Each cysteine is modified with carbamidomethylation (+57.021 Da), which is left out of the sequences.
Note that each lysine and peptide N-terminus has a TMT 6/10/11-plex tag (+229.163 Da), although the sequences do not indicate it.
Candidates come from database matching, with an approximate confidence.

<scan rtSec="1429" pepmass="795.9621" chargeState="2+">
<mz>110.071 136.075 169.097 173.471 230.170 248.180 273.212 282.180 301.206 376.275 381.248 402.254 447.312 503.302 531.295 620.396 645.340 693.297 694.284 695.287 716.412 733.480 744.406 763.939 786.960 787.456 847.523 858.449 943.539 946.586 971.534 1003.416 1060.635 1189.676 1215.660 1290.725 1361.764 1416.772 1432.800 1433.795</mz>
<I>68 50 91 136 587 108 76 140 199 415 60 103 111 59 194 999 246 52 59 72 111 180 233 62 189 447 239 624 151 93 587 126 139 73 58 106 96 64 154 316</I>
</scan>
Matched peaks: 620.40 y3, 858.45 b6, 230.17 whole tag, 971.53 b7, 787.46 parent-NH3^2, 376.28 y1, 645.34 b4, 847.52 y5, 744.41 b5, 301.21 b1, 531.30 b3, 786.96 parent-H2O^2, 733.48 y4, 943.54 a7, 1060.64 y7, 716.41 a5, 1290.73 y9, 402.25 b2, 946.59 y6, 273.21 a1, 1189.68 y8, 503.30 a3, 1215.66 b9
ID: ATENVNLPFK, probability 0.99
PTMs: only the fixed ones
Chemical formula: C67[13C]8H121N15[15N]2O20
Explained intensity: 78%
Backbone bonds with an ion: 8 of 9
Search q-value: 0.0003
Organism: Chaetomium thermophilum
Neutral mass: 1589.910 Da
Order not shown by the fragments: P8-F9

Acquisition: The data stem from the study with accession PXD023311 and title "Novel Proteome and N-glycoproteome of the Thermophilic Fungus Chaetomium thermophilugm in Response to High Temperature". Sample: Thermochaetoides thermophila. The sample: strain: CGMCC 3.17990; material: mycelium; medium: CCM medium; time: 3 days growth; temperature: 30, 50 and 55 °C mixed in one TMT set; fraction: 11. The peptides come from proteins digested with trypsin. MS instrument: Q Exactive Plus | fragmentation: HCD.